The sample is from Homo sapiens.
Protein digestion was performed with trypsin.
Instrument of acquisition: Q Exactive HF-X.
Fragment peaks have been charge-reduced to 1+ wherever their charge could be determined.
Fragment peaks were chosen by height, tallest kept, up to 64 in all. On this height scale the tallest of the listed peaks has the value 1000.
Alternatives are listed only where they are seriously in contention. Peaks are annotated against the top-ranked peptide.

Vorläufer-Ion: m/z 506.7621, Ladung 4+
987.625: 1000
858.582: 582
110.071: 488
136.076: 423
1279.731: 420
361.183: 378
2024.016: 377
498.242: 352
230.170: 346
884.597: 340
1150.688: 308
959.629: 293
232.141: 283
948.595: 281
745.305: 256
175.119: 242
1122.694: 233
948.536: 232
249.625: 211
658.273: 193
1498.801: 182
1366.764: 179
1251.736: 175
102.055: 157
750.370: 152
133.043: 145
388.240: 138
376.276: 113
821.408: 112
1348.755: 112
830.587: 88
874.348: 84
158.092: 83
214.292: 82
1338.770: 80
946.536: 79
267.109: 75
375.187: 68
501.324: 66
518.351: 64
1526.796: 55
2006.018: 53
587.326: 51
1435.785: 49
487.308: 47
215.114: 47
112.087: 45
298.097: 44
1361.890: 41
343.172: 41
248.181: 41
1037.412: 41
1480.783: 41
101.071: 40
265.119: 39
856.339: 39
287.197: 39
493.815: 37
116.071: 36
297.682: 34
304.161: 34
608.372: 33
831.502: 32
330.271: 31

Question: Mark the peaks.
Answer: 175.119 y1, 232.141 y2, 361.183 y3, 498.242 y4, 249.625 y4(2+), 658.273 y5, 745.305 y6, 874.348 y7, 1037.412 y8, 388.240 b2, 501.324 b3, 858.582 b4, 987.625 b5, 1150.688 b6, 1279.731 b7, 1366.764 b8, 1526.796 b9, 158.092 y1-NH3, 215.114 y2-NH3, 343.172 y3-H2O, 856.339 y7-H2O, 1348.755 b8-H2O, 830.587 a4, 959.629 a5, 1122.694 a6, 1251.736 a7, 1338.770 a8, 1498.801 a9, 2024.016 prec, 267.109 int. HE, 298.097 int. C[Carbamidomethyl]H, 487.308 int. K[TMT6plex]E, 102.055 immonium E, 110.071 immonium H, 112.087 immonium R-NH3, 133.043 immonium C(cam), 136.076 immonium Y, 230.170 whole tag

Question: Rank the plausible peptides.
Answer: [TMT6plex]-GTLK[TMT6plex]EYESC[Carbamidomethyl]HEGR (confidence 99%)

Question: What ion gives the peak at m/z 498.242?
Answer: The m/z 498.242 peak is y4, meaning the last 4 residues (HEGR), charge 1+.

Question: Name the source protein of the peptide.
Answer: TNF receptor-associated factor 2 (TRAF2, Q12933), residues 116 to 128.